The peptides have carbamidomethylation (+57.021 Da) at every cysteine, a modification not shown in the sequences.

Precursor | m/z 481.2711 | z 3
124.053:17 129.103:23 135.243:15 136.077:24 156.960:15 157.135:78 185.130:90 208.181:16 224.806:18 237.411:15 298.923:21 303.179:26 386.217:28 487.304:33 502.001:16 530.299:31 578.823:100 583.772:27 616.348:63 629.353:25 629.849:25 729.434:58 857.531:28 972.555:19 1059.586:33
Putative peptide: ALTPSDKIEAIQR - 99%
Mods: none
Error: -1.5 ppm
Explained intensity: 75%
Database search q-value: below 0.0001
Source protein: Protein distal antenna-like (LOC113504819, A0A7E5WQP7)
Location: 11-23
Species: Trichoplusia ni
Neutral mass: 1440.791 Da
Order not shown by the fragments: A1-L2, A10-I11, Q12-R13
Annotated peaks: 157.135 a2; 185.130 b2; 303.179 y2; 386.217 y10+++; 487.304 y4; 530.299 y9++; 578.823 y10++; 616.348 y5; 629.353 y11++; 629.849 y11++ M+1; 729.434 y6; 857.531 y7; 972.555 y8; 1059.586 y9

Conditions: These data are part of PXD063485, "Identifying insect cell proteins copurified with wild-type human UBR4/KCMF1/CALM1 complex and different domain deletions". The sample material stems from Trichoplusia ni. Complexes overexpressed in High Five cells, purified by HisTrap and size-exclusion chromatography; in-solution urea denaturation, DTT/IAA, digestion with trypsin, LysC or AspN (semi-specific N-terminal search); Orbitrap Exploris 480. Experimental condition: strain: High Five cells; material: purified recombinant human UBR4/KCMF1/CALM1 complex with copurified insect proteins; extract: HisTrap affinity and size-exclusion purification. Enzyme: trypsin. Instrument and fragmentation method: Orbitrap Exploris 480, HCD.